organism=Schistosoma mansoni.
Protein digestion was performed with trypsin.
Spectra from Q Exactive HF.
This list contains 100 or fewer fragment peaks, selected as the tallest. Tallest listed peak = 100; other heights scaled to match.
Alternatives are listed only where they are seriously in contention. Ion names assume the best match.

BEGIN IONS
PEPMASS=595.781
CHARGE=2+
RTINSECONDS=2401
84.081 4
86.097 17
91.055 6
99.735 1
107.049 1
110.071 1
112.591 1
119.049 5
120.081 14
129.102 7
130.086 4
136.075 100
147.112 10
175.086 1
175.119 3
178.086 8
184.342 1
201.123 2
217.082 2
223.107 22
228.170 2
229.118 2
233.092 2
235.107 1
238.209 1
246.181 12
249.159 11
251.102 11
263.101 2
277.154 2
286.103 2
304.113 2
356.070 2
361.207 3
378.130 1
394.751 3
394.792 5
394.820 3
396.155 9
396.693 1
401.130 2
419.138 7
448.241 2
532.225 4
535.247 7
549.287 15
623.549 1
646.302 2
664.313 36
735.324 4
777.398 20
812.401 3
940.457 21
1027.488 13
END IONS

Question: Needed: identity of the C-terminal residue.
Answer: K = lysine.

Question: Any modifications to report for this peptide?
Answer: No modifications to list.

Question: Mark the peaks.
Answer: 147.112 [y1 +K], 246.181 [y2 +V], 361.207 [y3 +D], 448.241 [y4 +S], 549.287 [y5 +T], 664.313 [y6 +D], 777.398 [y7 +I], 940.457 [y8 +Y], 1027.488 [y9 +S], 251.102 [b2 +YS], 129.102 [y1-18], 130.086 [y1-17], 228.170 [y2-18], 646.302 [y6-18], 233.092 [b2-18], 396.155 [b3-18], 223.107 [a2], 201.123 [internal ID-28], 217.082 [internal DT], 229.118 [internal ID], 249.159 [internal YI-28], 277.154 [internal YI], 286.103 [internal DTS-18], 304.113 [internal DTS], 419.138 [internal DTSD], 84.081 [Imm-K-17], 86.097 [Imm-L/I], 136.075 [Imm-Y]

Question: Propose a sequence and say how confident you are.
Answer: YSYIDTSDVK, probability 99%

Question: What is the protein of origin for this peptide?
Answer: Putative rhoptry associated membrane antigen (A0A3Q0KHA7), residues 718 to 727.

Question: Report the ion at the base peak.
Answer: m/z 136.075 is due to Imm-Y, that is, the immonium ion of tyrosine.

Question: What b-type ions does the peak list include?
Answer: b2.